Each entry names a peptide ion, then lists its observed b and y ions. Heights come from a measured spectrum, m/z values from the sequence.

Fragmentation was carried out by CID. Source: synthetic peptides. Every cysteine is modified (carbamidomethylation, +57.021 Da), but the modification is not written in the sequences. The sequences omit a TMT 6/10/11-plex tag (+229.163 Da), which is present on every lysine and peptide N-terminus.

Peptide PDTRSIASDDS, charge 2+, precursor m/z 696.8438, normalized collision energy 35
393.72; 2 (b5++) | 423.14; 2 (y4) |
442.25; 48 (b2) | 450.26; 2 (b6++) |
485.78; 3 (b7++) | 494.17; 3 (y5) |
529.30; 3 (b8++) | 586.81; 57 (b9++) |
644.32; 100 (b10++) | 899.51; 1 (b6) |
951.44; 39 (y9)

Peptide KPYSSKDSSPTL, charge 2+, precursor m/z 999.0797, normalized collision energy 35
587.43; 32 (b1) | 689.94; 6 (b6++) |
747.45; 100 (b7++) | 790.97; 12 (b8++) |
834.48; 23 (b9++) | 847.54; 3 (b3) |
883.01; 1 (b10++) | 933.53; 9 (b11++) |
934.58; 8 (b4) | 976.55; 5 (y7) |
1063.58; 4 (y8) | 1150.62; 4 (y9) |
1410.73; 39 (y11) | 1493.89; 1 (b7) |
1667.96; 1 (b9)

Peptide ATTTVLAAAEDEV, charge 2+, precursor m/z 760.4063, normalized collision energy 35
301.21; 7 (b1) | 362.16; 3 (y3) |
402.26; 4 (b2) | 491.20; 14 (y4) |
503.30; 6 (b3) | 562.24; 37 (y5) |
604.35; 7 (b4) | 633.27; 33 (y6) |
703.42; 64 (b5) | 704.31; 53 (y7) |
816.50; 43 (b6) | 817.39; 46 (y8) |
887.54; 69 (b7) | 916.46; 4 (y9) |
958.58; 100 (b8) | 1017.51; 6 (y10) |
1029.61; 62 (b9) | 1118.56; 1 (y11) |
1158.66; 18 (b10) | 1219.61; 3 (y12) |
1273.68; 11 (b11)

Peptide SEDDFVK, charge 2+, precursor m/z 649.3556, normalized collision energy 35
317.20; 6 (b1) | 369.22; 1 (y4++) |
376.28; 34 (y1) | 426.74; 4 (y5++) |
446.24; 14 (b2) | 475.34; 14 (y2) |
491.26; 2 (y6++) | 561.27; 73 (b3) |
622.41; 100 (y3) | 676.30; 95 (b4) |
737.44; 54 (y4) | 823.37; 18 (b5) |
852.47; 15 (y5) | 922.44; 21 (b6) |
981.51; 10 (y6)

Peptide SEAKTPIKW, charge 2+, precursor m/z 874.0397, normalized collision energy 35
317.20; 3 (b1) | 386.75; 1 (y4++) |
437.77; 1 (b4++) | 446.24; 14 (b2) |
488.30; 2 (b5++) | 517.28; 5 (b3) |
536.82; 2 (b6++) | 562.36; 28 (y2) |
593.37; 7 (b7++) | 615.90; 6 (y6++) |
651.42; 26 (y7++) | 675.44; 7 (y3) |
715.94; 47 (y8++) | 771.99; 100 (b8++) |
772.49; 95 (y4) | 874.54; 4 (b4) |
975.59; 29 (b5) | 1072.64; 3 (b6) |
1185.72; 21 (b7) | 1230.80; 9 (y6) |
1301.83; 11 (y7) | 1430.88; 5 (y8)